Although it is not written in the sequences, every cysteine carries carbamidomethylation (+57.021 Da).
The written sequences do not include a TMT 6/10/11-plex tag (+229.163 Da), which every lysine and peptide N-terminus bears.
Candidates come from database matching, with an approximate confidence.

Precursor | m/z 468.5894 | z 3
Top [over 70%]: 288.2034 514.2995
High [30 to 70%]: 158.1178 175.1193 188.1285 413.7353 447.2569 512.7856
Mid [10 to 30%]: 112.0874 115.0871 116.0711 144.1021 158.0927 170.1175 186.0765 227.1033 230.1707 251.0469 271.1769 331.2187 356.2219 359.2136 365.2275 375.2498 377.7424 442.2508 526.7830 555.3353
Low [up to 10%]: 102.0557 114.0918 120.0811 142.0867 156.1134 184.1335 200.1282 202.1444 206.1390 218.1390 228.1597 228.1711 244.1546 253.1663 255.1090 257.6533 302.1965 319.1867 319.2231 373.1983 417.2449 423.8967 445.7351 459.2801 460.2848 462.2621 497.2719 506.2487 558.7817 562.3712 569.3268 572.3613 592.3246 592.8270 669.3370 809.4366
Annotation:
y1: 175.12
y2: 288.20
y3: 417.24
y4: 514.30
y4++: 257.65
b1: 359.21
b2: 506.25
b5++: 445.74
b7++: 558.78
y1-NH3: 158.09
y2-NH3: 271.18
y4-NH3: 497.27
b2-CH4SO: 442.25
b3-CH4SO: 555.34
a1: 331.22
p-CH4SO+++: 447.26
Imm-E: 102.06
Imm-R-NH3: 112.09
whole tag: 230.17
Best hit: EM(+15.99)LRDPELR (0.99)
Modifications: oxidation on M2; Formula: C56[13C]4H103N16[15N]O19S; Theoretical neutral mass: 1402.7441 Da; Protein match: Serine/threonine-protein kinase MRCK beta (Cdc42bpb, Q7TT50); Location: 1573-1581; Protein's organism: Mus musculus; Precursor neutral mass: 1402.746 Da; Order not shown by the fragments: L3-D5

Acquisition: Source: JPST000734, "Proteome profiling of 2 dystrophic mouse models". The sample was prepared from Mus musculus. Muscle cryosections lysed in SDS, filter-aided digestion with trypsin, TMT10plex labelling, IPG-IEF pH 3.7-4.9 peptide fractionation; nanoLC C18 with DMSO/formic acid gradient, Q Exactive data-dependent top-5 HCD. Sample details: strain: C57BL/6 background; material: tibialis anterior muscle; health: mixed: healthy and Duchenne muscular dystrophy models; time: 16 weeks of age; multiplexed genotypes: wild type, mdx, mdx52 (3 mice each); fraction: IEF fraction 50. The peptides come from proteins digested with trypsin. How were the spectra acquired? On Q Exactive, using HCD.